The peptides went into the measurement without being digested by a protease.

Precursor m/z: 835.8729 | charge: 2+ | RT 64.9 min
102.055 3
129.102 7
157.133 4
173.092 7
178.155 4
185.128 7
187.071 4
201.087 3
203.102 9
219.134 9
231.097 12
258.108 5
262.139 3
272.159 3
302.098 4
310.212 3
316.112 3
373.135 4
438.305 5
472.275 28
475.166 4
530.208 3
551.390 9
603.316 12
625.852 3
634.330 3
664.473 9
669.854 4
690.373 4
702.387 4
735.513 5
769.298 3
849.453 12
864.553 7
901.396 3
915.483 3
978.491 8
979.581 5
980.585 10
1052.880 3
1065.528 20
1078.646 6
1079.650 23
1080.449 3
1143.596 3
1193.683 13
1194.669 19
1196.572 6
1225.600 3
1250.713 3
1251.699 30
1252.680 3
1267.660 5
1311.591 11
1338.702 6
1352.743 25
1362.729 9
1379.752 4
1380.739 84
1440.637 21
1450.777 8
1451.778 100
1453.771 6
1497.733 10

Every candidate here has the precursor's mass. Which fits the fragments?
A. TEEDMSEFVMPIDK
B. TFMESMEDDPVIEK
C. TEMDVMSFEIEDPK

Answer: A
In terms of matched b and y ions, the counts are 12 for A, 0 for B and 2 for C.

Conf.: 99%
Peak identities:
ion	m/z
y4	472.275
y12	1440.637
y9	1065.528
b2	231.097
y7	849.453
y5	603.316
y11	1311.591
a2	203.102
y8	978.491
y1-H2O	129.102
y10	1196.572
b4	475.166
y6	702.387
y2	262.139
Imm-E	102.055
Likely interfering peptide: KPLVIIAEDVDGEALS, 2+, precursor 834.96. Ions: y2 219.134, b4 438.305, b5 551.390, b6 664.473, b7 735.513, b8 864.553, b9 979.581, b10 1078.646, b11 1193.683, b14 1450.777